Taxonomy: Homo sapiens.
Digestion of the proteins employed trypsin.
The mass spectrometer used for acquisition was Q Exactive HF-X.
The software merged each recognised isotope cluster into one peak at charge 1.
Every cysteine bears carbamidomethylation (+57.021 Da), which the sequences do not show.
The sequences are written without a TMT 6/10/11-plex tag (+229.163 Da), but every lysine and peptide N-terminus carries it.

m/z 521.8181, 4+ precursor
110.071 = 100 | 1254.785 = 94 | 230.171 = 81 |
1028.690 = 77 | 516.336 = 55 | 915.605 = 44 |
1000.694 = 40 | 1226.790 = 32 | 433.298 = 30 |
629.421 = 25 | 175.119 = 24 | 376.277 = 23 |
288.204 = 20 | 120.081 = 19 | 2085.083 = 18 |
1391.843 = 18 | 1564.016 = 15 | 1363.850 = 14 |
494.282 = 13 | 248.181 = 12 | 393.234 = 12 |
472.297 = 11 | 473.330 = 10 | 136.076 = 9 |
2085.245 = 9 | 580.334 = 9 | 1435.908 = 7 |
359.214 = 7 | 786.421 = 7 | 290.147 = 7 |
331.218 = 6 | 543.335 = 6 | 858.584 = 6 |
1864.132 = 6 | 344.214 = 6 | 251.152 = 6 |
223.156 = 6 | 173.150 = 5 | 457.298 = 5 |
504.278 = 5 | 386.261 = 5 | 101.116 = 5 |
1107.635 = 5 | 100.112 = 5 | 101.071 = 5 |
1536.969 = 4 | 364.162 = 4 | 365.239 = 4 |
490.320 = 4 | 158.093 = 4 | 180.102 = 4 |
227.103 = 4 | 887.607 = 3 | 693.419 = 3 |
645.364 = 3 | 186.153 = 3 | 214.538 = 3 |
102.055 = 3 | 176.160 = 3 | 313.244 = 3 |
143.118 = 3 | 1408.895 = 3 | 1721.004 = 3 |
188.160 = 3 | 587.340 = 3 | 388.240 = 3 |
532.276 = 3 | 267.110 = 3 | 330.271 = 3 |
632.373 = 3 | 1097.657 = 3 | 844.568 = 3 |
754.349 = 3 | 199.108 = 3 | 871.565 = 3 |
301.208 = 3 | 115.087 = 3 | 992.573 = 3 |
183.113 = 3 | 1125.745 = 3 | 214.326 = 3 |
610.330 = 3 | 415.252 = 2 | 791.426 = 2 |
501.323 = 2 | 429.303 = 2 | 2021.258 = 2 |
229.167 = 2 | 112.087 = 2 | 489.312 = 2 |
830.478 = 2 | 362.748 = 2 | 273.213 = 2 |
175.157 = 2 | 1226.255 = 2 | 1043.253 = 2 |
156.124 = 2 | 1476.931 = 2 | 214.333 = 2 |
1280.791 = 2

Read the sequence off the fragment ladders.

The precursor at m/z 521.8181 with charge 4+ has a neutral mass of 2083.243 Da.

Here is the y series, read from the C-terminus and starting from water plus a proton (19.018):
y1 376.277: +357.259 = K(+229.16)
y2 433.298: +57.021 = G
y3 580.334: +147.036 = M(+15.99)
y4 693.419: +113.085 = L/I
y5 830.478: +137.059 = H
Mass difference, last y ion to MH+: 1253.77 = a gap (residues unknown)

The b series is read from the N-terminus and starts from a proton (1.007):
b1 331.218: +330.211 = T with the terminal +229.16
b2 388.240: +57.022 = G
b3 501.323: +113.083 = L/I
b4 858.584: +357.261 = K(+229.16)
b5 915.605: +57.021 = G
b6 1028.690: +113.085 = L/I
b7 1125.745: +97.055 = P
b8 1254.785: +129.040 = E
b9 1391.843: +137.058 = H

We match the spectrum to TGLKGIPEHLM(+15.99)GK, calculated mass 2083.243 Da. The masses do not tell L from I, so that choice is not read from the ladders.

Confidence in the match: 99%
Matched peaks: [(102.055, "imm E"), (110.071, "imm H"), (230.171, "whole tag"), (331.218, "b1"), (364.162, "internal-PEH"), (376.277, "y1"), (388.240, "b2"), (433.298, "y2"), (473.330, "a3"), (501.323, "b3"), (516.336, "y3-CH4SO"), (580.334, "y3"), (629.421, "y4-CH4SO"), (693.419, "y4"), (830.478, "y5"), (858.584, "b4"), (887.607, "a5"), (915.605, "b5"), (992.573, "y7-CH4SO"), (1000.694, "a6"), (1028.690, "b6"), (1125.745, "b7"), (1226.790, "a8"), (1254.785, "b8"), (1363.850, "a9"), (1391.843, "b9")]